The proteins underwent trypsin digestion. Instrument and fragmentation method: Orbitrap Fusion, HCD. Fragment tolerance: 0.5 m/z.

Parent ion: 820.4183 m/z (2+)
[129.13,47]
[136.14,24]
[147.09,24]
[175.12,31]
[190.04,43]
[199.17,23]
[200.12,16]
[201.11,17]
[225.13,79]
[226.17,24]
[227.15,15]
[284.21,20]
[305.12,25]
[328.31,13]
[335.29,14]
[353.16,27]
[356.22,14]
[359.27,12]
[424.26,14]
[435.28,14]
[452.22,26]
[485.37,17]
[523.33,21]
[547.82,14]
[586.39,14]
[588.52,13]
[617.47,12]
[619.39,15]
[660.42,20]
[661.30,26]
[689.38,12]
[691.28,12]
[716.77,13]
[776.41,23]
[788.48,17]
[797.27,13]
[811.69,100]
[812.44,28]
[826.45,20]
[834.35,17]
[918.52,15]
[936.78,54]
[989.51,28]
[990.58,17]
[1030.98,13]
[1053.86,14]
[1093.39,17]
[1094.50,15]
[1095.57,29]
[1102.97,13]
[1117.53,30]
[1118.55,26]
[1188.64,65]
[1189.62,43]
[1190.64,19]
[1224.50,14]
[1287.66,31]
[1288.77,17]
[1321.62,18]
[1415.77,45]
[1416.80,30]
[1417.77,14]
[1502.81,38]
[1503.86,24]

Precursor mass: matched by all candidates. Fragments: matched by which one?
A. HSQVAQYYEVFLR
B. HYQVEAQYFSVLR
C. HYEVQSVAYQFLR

Candidate A. The matched b and y ions number 13 for A, 2 for B and 4 for C.

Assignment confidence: very strong
Fragment annotation:
  175.12 y1
  435.28 y3
  826.45 y6
  989.51 y7
  1117.53 y8
  1188.64 y9
  1287.66 y10
  1415.77 y11
  1502.81 y12
  225.13 b2
  353.16 b3
  452.22 b4
  523.33 b5
  335.29 b3-18
  797.27 b7-17
  424.26 a4
  811.69 prec-18^2
  136.14 Y immonium
  990.58 y7+i
  1118.55 y8+i
  1189.62 y9+i
  1288.77 y10+i
  1416.80 y11+i
  1503.86 y12+i